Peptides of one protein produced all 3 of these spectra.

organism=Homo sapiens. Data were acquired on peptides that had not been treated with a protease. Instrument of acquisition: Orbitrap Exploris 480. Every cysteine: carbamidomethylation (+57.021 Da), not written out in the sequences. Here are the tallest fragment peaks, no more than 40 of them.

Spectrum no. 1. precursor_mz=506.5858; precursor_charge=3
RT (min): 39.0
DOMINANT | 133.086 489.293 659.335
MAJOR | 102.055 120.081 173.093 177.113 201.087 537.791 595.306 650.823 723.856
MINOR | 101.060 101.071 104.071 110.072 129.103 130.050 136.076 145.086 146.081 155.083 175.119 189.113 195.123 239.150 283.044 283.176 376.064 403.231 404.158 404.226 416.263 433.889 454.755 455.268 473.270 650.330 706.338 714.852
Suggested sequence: AEQDEMRLELQR
Estimated probability: 99%
Assignments: 659.335 = y10^2+; 595.306 = y9^2+; 173.093 = a2; 650.823 = y10-NH3^2+; 201.087 = b2; 723.856 = y11^2+; 102.055 = immonium E; 537.791 = y8^2+; 473.270 = y7^2+; 650.330 = y10-H2O^2+; 714.852 = y11-H2O^2+; 101.071 = immonium Q; 175.119 = y1; 416.263 = y3

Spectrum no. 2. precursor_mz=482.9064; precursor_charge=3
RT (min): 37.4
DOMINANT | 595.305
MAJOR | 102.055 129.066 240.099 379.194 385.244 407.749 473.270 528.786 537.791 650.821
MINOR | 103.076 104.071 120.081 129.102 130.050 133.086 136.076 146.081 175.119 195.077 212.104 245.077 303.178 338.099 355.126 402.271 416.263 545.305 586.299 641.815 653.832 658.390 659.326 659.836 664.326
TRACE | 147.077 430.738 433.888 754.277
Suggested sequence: EQDEMRLELQR
Estimated probability: 99%
Assignments: 595.305 = y9^2+; 473.270 = y7^2+; 537.791 = y8^2+; 650.821 = y10-NH3^2+; 240.099 = b2-H2O; 407.749 = y6^2+; 102.055 = a1; 528.786 = y8-H2O^2+; 416.263 = y3; 545.305 = y4; 175.119 = y1; 355.126 = b3-H2O; 658.390 = y5; 586.299 = y9-H2O^2+; 245.077 = int. DE; 303.178 = y2

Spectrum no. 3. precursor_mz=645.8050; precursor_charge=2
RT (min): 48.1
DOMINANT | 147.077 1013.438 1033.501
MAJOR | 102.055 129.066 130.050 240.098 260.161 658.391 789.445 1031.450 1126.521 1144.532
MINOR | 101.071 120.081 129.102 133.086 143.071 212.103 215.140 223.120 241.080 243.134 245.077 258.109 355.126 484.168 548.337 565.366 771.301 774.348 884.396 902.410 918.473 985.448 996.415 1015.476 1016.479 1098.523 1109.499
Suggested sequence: EQDEMRLELQ
Estimated probability: 99%
Assignments: 147.077 = y1; 1013.438 = b8-H2O; 1033.501 = y8; 130.050 = y1-NH3; 260.161 = y2; 1126.521 = b9-H2O; 1031.450 = b8; 102.055 = a1; 240.098 = b2-H2O; 1144.532 = b9; 129.066 = y1-H2O; 658.391 = y5; 918.473 = y7; 243.134 = y2-NH3; 884.396 = b7-H2O; 355.126 = b3-H2O; 258.109 = b2; 101.071 = immonium Q; 245.077 = int. DE; 484.168 = b4-H2O; 902.410 = b7; 1016.479 = y8-NH3; 241.080 = b2-NH3

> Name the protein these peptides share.
Somatostatin (SST, P61278).

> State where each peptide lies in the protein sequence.
AEQDEMRLELQR (77-88), EQDEMRLELQ (78-87), EQDEMRLELQR (78-88).

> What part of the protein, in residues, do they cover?
Together they cover 12 out of 116 residues (10%).